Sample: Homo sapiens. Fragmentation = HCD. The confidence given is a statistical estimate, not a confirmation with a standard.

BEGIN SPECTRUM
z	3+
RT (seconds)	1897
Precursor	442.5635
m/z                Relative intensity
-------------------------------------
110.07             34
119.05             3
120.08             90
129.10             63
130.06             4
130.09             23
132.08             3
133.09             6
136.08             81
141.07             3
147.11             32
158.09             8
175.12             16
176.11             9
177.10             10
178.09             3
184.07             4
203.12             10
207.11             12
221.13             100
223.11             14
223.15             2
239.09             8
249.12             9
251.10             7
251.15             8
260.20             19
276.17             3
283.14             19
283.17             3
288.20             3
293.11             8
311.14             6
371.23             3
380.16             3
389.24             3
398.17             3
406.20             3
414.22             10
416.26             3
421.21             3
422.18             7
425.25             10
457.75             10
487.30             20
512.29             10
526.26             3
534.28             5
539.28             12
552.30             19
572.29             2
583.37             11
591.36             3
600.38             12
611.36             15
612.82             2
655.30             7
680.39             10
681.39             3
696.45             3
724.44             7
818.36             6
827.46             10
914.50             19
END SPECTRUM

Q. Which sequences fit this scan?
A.
#1 TFYSFKYEIK - confident

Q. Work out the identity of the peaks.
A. imm. F at 120.08; y1-H2O at 129.10; y1-NH3 at 130.09; imm. Y at 136.08; y1 at 147.11; a2 at 221.13; int. YS-CO at 223.11; b2 at 249.12; int. YS at 251.10; y2 at 260.20; int. FK at 276.17; int. FY-CO at 283.14; int. YE at 293.11; int. FY at 311.14; y3-H2O at 371.23; y3 at 389.24; int. YEI at 406.20; int. KYE at 421.21; y7 2+ at 457.75; int. YSFK at 526.26; y4-H2O at 534.28; y4 at 552.30; y9 2+ at 612.82; y5 at 680.39; y6 at 827.46; y7 at 914.50

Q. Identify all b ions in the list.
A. b2.

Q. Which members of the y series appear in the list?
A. y1, y2, y3, y4, y5, y6, y7 and y9.

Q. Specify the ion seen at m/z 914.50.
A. m/z 914.50: y7, the last 7 residues (SFKYEIK), charge 1+.

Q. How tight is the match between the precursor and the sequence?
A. The error is -1.3 ppm relative to the theoretical m/z of 442.5641.